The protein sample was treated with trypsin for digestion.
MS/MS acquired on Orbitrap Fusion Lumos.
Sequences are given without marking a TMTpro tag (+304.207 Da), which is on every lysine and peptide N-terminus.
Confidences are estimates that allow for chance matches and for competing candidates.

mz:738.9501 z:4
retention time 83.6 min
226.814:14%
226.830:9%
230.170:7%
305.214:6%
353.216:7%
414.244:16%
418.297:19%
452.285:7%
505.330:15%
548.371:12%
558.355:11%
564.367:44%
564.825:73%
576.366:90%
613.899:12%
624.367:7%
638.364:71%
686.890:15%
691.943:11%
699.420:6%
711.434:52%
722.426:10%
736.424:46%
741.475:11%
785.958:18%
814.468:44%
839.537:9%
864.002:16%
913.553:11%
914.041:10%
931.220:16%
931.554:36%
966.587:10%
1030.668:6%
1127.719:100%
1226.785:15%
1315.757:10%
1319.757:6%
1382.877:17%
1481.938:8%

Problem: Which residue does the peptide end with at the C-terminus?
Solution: R = arginine.

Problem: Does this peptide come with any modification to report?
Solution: None.

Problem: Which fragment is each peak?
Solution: 305.214 -> whole tag, 353.216 -> int(PVVG), 414.244 -> y4, 452.285 -> int(PVVGV), 564.367 -> y8^2, 564.825 -> b4^2, 613.899 -> y9^2, 638.364 -> b5^2, 686.890 -> b6^2, 691.943 -> y11^2, 736.424 -> b7^2, 741.475 -> y12^2, 785.958 -> b8^2, 814.468 -> b9^2, 839.537 -> y14^2, 864.002 -> b10^2, 1030.668 -> y7, 1127.719 -> y8, 1226.785 -> y9, 1382.877 -> y11, 1481.938 -> y12

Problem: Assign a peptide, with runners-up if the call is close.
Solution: EKFDFPVVGVVPAIKPAAR, probability 99%

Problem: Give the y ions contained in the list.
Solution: y4, y7, y8, y9, y11, y12 and y14.

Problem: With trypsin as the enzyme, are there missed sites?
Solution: n = 1; after K2.

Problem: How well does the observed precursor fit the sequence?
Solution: Computed m/z 738.9518, giving -2.3 ppm error.

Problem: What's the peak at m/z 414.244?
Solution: The m/z 414.244 peak is y4, meaning the last 4 residues (PAAR), charge 1+.